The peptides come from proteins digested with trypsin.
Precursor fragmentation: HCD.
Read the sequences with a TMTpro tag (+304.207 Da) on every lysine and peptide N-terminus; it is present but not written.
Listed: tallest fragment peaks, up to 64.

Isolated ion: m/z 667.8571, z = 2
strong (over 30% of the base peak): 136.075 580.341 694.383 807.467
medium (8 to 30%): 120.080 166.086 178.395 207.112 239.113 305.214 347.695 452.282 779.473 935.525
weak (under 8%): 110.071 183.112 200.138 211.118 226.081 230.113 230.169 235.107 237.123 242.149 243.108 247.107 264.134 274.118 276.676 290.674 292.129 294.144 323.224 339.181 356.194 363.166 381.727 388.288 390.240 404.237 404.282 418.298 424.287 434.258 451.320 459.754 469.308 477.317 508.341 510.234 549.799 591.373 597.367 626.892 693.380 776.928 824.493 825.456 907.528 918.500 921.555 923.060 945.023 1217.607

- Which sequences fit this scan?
  FQNIQYAF 99%

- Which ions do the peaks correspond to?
  y1 = 166.086 | y2 = 237.123 | b1 = 452.282 | b2 = 580.341 | b3 = 694.383 | b4 = 807.467 | b5 = 935.525 | y4-18 = 510.234 | b5-17 = 918.500 | a1 = 424.287 | a4 = 779.473 | a5 = 907.528 | int(YA-28) = 207.112 | int(YA) = 235.107 | int(IQ) = 242.149 | int(QN) = 243.108 | int(QY-28) = 264.134 | int(QY) = 292.129 | int(QNI) = 356.194 | int(QYA) = 363.166 | F immonium = 120.080 | Y immonium = 136.075 | whole tag = 305.214

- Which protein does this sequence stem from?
  Orotate phosphoribosyltransferase 1 (URA5, P13298), residues 97 to 104.

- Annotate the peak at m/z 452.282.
  That peak, m/z 452.282, is b1: the first residue (F), charge 1+.

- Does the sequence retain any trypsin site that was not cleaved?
  It has none.

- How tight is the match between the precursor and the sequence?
  m/z (calc) = 667.8568; error = +0.4 ppm.